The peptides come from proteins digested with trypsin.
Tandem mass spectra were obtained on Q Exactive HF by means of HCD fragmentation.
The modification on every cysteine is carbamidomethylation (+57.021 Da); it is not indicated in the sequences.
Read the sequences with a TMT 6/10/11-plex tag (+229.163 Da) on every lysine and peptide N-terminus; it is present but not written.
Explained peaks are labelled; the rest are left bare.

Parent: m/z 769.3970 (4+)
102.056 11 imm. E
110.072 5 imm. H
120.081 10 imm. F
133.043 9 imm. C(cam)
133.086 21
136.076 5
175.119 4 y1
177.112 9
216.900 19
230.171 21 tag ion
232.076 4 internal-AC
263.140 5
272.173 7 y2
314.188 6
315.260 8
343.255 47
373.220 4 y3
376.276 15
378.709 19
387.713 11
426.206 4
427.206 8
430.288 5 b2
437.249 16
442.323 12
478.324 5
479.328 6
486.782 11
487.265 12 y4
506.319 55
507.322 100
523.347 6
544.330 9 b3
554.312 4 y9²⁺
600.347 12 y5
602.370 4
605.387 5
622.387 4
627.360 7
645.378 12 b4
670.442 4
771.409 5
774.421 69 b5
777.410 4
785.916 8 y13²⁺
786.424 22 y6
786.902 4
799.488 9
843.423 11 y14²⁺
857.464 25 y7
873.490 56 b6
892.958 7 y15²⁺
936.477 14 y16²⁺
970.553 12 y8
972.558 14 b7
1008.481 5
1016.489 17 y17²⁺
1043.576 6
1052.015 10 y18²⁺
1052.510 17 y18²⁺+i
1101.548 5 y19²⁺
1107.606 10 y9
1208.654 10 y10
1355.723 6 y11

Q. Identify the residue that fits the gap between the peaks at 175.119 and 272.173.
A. The gap comes to 97.054. The residue that fits is proline (P), residue mass 97.053.

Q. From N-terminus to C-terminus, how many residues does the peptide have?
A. Peptide length = 25 residues.

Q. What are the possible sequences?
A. SINTEVVACSVDSQFTHLAWINTPR
Probability correct: 98%

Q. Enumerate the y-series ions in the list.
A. y1, y2, y3, y4, y5, y6, y7, y8, y9, y10, y11, y13, y14, y15, y16, y17, y18 and y19.

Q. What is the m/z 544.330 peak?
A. The peak at m/z 544.330 is the ion b3, which here means the first 3 residues (SIN), charge 1+.